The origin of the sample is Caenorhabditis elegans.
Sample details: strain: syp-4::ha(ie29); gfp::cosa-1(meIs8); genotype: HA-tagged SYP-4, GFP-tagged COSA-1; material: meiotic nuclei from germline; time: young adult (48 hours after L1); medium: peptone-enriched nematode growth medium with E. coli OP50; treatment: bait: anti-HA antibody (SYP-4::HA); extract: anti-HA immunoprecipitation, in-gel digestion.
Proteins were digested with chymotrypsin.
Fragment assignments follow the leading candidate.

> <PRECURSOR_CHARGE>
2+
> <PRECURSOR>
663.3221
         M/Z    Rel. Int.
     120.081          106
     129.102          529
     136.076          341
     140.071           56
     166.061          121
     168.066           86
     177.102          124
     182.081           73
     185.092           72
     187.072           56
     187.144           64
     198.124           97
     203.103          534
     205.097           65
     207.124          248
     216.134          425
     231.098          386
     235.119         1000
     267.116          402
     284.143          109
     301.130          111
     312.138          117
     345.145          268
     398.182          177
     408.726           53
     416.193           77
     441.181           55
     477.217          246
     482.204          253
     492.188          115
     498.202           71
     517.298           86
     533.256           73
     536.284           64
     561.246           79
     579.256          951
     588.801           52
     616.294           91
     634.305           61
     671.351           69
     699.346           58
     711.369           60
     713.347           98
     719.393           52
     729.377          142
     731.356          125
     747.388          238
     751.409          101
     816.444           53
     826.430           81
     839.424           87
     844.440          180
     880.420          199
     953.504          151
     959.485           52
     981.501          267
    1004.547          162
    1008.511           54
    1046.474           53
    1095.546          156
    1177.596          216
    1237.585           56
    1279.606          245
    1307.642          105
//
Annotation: 579.256: y4, 203.103: a2, 231.098: b2, 136.076: imm Y, 345.145: y2, 981.501: b9, 482.204: y3, 747.388: b7, 880.420: y7, 844.440: b8, 398.182: PHY internal, 1095.546: y9, 953.504: a9, 729.377: b7-H2O, 616.294: b6-H2O, 826.430: b8-H2O, 561.246: y4-H2O, 533.256: b5, 182.081: y1, 634.305: b6, 1008.511: y8, 816.444: a8, 719.393: a7
Proposed peptide: TESKSTIPHYY - confident, 99%
Elemental formula: C60H88N14O20
Calculated mass: 1324.6299 Da
Mass error: -0.2 ppm
Backbone bonds with an ion: 9 of 10
Source protein: Dihydrolipoyllysine-residue acetyltransferase component of pyruvate dehydrogenase complex, mitochondrial (dlat-1, Q19749)
Taxon: Caenorhabditis elegans
Neutral mass: 1324.630 Da
Residues the ladder does not order: T1-E2